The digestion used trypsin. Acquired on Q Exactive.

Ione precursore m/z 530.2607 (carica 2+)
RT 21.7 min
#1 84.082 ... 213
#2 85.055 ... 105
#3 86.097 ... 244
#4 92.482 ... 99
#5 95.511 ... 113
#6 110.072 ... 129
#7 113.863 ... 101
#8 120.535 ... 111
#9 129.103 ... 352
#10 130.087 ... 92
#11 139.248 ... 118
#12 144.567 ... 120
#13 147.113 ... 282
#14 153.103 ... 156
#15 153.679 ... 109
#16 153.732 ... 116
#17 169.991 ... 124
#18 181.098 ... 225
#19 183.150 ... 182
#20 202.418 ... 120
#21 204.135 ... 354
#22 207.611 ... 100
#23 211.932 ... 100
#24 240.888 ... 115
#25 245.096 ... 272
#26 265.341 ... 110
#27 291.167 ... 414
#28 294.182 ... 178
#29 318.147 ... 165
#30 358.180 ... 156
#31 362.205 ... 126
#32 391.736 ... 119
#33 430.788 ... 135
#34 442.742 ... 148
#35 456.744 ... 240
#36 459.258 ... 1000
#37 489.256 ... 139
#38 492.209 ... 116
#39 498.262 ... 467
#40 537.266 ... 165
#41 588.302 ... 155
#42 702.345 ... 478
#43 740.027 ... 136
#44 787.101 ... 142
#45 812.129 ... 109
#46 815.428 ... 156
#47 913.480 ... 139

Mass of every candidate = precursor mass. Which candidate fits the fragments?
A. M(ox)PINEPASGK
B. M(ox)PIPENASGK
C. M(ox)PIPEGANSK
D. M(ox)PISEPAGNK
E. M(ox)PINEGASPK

Best fit: A
The matched b and y ions number 11 for A, 9 for B, 6 for C, 6 for D and 8 for E.

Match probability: 0.99
Matched peaks: y1 +K (147.11), y2 +G (204.14), y3 +S (291.17), y4 +A (362.21), y5 +P (459.26), y6 +E (588.30), y7 +N (702.35), y8 +I (815.43), y9^2+ +P (456.74), b2 +M(ox)P (245.10), b3 +I (358.18), y1-H2O (129.10), y1-NH3 (130.09), b2-CH4SO (181.10), b3-CH4SO (294.18), b5-CH4SO (537.27), p-CH4SO^2+ (498.26), immonium K-NH3 (84.08), immonium L/I (86.10)